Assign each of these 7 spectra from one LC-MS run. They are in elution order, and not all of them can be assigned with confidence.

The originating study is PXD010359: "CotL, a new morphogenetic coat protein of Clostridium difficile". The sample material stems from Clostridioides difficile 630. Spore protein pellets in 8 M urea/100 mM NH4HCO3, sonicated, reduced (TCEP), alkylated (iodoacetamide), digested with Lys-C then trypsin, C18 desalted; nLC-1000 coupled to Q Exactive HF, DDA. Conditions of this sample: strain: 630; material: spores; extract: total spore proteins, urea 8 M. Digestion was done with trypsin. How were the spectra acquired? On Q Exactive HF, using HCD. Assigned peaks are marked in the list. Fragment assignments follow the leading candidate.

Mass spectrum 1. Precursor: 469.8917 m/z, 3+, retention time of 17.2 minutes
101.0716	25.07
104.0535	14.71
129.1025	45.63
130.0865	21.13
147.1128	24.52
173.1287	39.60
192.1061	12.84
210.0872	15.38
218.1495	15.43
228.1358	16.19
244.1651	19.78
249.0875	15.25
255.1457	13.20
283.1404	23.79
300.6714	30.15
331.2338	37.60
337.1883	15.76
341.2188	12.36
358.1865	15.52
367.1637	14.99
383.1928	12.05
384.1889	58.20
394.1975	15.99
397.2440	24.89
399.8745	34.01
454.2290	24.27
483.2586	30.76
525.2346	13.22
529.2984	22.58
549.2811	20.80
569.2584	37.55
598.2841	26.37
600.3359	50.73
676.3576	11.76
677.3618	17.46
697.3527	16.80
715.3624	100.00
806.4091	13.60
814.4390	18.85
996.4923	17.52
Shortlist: not identified

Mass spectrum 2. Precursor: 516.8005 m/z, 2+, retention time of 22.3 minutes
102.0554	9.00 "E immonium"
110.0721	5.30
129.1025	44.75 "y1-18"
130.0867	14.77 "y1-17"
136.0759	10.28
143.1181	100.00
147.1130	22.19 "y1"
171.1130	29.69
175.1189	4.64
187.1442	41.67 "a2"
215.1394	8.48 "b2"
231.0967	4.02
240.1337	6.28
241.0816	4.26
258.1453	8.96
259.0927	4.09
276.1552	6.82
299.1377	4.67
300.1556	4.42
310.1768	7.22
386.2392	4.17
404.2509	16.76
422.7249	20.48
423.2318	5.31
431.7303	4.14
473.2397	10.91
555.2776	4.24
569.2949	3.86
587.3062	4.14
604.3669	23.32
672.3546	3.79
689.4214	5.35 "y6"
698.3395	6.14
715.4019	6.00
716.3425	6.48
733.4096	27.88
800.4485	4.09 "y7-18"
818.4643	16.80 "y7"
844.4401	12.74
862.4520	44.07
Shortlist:
- TIESDKIVK [moderate, 75%]
- something unlisted [very weak, 25%]

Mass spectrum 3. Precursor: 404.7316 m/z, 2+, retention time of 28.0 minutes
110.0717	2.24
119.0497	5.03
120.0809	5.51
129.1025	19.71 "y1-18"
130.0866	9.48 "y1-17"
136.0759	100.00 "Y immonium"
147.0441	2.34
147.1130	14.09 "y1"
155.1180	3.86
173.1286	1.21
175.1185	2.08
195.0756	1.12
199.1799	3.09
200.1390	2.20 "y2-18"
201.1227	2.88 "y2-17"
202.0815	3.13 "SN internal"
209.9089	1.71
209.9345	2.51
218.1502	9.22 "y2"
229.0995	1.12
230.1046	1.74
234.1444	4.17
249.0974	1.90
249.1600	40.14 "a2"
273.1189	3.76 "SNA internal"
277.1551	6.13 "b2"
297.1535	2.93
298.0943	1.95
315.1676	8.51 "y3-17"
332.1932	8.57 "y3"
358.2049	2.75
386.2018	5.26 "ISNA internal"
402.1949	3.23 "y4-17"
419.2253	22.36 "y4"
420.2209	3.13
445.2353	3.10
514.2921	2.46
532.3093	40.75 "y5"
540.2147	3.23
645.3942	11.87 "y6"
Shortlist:
- YLISNAK [very strong, 99%]

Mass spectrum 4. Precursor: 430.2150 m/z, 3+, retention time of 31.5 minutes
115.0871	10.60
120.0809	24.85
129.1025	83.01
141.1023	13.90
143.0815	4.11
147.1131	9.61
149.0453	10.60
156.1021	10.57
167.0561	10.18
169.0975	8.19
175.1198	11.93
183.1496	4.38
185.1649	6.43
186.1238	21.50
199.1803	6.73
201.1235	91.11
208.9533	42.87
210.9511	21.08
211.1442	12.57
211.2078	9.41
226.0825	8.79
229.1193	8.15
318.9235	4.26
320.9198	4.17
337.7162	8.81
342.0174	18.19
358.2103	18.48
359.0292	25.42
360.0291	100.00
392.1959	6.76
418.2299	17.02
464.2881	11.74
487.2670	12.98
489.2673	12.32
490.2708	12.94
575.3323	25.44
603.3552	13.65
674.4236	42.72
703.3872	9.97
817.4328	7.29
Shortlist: no reliable match

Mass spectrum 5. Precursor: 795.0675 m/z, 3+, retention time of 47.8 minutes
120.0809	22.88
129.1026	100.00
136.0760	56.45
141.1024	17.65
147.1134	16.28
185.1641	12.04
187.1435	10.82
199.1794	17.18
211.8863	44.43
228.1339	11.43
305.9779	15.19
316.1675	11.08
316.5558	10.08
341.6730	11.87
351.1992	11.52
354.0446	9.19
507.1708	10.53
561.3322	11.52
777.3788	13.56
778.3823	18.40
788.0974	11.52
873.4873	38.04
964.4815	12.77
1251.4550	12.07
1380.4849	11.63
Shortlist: unknown

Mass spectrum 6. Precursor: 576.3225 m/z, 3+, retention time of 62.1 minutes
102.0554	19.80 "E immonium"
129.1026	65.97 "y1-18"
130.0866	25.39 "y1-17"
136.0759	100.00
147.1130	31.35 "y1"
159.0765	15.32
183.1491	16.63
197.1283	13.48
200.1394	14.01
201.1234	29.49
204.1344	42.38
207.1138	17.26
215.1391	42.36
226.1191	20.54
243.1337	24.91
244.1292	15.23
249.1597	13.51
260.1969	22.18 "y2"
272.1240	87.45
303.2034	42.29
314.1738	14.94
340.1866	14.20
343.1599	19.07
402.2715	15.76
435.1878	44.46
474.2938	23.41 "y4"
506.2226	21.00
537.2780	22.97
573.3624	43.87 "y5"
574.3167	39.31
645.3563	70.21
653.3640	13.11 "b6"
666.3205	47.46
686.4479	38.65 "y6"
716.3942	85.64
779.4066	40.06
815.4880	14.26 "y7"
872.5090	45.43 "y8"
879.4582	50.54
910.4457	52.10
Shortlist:
- ANKPIETTGELVDVIK [very strong, 99%]
Likely co-fragmented peptide: EIMLETNFR (2+), giving 243.13 [b2]; 537.28 [y4]; 666.32 [y5]; 779.41 [y6]; 910.45 [y7]

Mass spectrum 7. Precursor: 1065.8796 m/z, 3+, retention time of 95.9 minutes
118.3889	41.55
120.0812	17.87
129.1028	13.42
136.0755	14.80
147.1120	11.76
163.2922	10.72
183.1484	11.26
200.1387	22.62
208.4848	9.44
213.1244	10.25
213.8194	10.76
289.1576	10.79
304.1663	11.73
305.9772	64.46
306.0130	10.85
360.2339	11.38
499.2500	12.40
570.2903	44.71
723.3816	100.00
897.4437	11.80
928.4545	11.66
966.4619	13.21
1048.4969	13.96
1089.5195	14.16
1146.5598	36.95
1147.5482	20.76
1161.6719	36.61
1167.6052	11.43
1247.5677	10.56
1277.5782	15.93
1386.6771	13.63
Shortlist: unknown